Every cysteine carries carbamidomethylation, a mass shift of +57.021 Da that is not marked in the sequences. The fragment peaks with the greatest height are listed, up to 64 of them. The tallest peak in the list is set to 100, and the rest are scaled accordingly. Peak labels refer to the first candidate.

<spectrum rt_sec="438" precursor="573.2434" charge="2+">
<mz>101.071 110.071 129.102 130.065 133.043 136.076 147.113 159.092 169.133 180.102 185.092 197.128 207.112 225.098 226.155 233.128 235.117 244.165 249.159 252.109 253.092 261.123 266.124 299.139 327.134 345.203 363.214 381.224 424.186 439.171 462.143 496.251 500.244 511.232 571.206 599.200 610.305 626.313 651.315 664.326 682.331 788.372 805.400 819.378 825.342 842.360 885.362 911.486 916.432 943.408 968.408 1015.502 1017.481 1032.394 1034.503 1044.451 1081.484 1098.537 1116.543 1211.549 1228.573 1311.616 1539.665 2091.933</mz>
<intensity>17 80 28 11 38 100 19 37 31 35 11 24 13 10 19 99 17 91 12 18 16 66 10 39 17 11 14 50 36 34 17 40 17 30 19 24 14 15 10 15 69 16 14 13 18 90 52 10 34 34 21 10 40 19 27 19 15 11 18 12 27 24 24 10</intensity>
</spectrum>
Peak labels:
ion	m/z
y1 +K	147.113
y4 +GCF	511.232
y5 +V	610.305
y7 +DC	885.362
y8 +M(+15.99)	1032.394
b2 +IM(+15.99)	261.123
y1-18	129.102
a2	233.128
imm(C(cam))	133.043
Possible peptides: {"IM(+15.99)DCVGCFK": "99%"}
Modified residues: oxidation on M2
Mass error: +0.6 ppm
Intensity explained: 20%
Backbone bonds with an ion: 5 of 8
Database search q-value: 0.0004
Observed mass: 1144.472 Da
Probable co-eluting peptide: VPYYINHQTQTTCWDHPK (4+), giving b2 197.128, y2 244.165, y3 381.224, y4 496.251, y5 682.331, y6 842.360, y7 943.408, b8 1015.502, y8 1044.451, b9 1116.543, y16 2091.933

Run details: Digested with trypsin. Instrument | Orbitrap Fusion Lumos.